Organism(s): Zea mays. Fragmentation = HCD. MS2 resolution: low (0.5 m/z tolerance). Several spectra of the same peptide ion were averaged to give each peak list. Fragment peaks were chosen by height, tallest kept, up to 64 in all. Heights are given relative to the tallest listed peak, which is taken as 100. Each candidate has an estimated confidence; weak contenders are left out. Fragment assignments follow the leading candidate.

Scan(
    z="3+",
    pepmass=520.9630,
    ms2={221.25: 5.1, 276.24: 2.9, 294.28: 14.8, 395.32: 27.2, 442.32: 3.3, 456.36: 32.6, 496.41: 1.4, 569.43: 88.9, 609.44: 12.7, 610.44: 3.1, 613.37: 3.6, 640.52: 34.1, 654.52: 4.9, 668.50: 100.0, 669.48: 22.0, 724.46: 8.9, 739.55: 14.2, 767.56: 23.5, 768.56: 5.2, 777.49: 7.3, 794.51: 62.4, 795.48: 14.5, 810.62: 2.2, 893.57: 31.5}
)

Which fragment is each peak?
668.50 → b6
569.43 → b5
794.51 → y7
640.52 → a6
456.36 → b4
893.57 → y8
395.32 → y3
767.56 → b7
669.48 → b6 M+1
294.28 → y2
795.48 → y7 M+1
739.55 → a7
609.44 → y5
777.49 → y7-NH3
768.56 → b7 M+1
610.44 → y5 M+1
276.24 → y2-H2O
810.62 → a8

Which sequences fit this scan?
GREIIVVANDVTFK
ID confidence: high

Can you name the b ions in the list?
b4, b5, b6 and b7.

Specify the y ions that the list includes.
y2, y3, y5, y7 and y8.